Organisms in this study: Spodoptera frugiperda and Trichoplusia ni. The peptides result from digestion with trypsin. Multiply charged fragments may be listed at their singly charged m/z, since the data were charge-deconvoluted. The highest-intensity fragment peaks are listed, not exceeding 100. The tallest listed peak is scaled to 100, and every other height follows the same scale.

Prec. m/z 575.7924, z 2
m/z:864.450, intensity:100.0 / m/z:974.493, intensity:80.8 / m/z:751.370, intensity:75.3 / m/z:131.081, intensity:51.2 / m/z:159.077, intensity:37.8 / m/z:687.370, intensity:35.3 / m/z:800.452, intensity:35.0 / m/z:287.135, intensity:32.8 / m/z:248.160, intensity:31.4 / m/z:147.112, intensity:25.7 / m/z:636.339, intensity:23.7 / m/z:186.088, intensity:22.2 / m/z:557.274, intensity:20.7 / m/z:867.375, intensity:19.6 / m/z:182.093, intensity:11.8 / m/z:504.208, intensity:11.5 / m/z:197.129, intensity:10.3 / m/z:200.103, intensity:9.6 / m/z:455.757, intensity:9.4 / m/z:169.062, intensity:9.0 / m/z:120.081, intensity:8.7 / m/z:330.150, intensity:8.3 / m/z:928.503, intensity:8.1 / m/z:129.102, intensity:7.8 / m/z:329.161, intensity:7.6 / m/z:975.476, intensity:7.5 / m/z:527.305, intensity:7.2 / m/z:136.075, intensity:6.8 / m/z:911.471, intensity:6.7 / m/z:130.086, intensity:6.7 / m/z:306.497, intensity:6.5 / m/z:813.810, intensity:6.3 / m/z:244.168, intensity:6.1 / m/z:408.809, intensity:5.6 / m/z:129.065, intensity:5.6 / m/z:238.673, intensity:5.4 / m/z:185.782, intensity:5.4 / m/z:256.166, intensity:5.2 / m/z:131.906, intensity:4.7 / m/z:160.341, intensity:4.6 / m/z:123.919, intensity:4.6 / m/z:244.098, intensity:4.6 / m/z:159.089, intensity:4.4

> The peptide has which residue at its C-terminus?
Lysine, symbol K.

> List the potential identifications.
SAQIDM[Oxidation]QITK
How sure: 0.99
Alternatives: nothing close

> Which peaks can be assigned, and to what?
147.112: y(1); 248.160: y(2); 636.339: y(5); 751.370: y(6); 864.450: y(7); 159.077: b(2); 287.135: b(3); 129.102: y(1)-H2O; 130.086: y(1)-NH3; 687.370: y(6)-CH4SO; 800.452: y(7)-CH4SO; 974.493: y(8)-H2O; 975.476: y(8)-NH3; 131.081: a(2); 200.103: int AQ

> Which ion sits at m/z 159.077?
The signal at m/z 159.077 corresponds to b(2), namely the first 2 residues (SA), charge 1+.